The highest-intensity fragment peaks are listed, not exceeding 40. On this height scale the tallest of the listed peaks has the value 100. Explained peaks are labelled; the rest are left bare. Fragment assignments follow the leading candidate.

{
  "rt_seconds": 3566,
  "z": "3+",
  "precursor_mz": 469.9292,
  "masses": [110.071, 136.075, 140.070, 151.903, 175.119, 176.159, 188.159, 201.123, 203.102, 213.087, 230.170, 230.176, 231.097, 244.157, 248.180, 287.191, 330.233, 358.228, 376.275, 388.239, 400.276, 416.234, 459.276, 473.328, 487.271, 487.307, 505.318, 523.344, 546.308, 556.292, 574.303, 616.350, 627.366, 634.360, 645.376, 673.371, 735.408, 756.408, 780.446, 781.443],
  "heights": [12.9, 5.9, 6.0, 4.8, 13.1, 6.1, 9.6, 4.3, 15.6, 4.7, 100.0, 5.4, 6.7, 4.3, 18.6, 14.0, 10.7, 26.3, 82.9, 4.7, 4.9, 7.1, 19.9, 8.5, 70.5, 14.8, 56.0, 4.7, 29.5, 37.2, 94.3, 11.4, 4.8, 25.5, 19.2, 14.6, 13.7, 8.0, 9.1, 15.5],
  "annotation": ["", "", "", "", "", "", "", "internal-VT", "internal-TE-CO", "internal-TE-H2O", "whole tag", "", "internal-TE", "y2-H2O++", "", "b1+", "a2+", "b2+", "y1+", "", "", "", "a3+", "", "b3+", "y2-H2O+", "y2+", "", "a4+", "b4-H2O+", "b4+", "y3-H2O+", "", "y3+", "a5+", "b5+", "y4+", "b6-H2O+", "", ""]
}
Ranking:
  (tmt)-GAESVTEEK(tmt), probability 0.99
Modifications: a TMT 6/10/11-plex tag on the N-terminus and a TMT 6/10/11-plex tag on K9 | Chemical formula: C54[13C]8H104N12[15N]2O22 | Theoretical neutral mass: 1406.7659 Da | Error: -0.1 ppm | Share of listed intensity explained: 83% | Bonds covered: 8 of 8 | Neutral mass: 1406.766 Da | Residues whose order the peaks leave open: none

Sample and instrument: Sample species: Sus scrofa domesticus. Sample conditions: material: lung tissue; tmt mix: control and hydrogen sulfide inhalation lung samples; fraction: fraction 4. enzyme=trypsin. Fragment spectra were generated by HCD and measured on Orbitrap Fusion Lumos.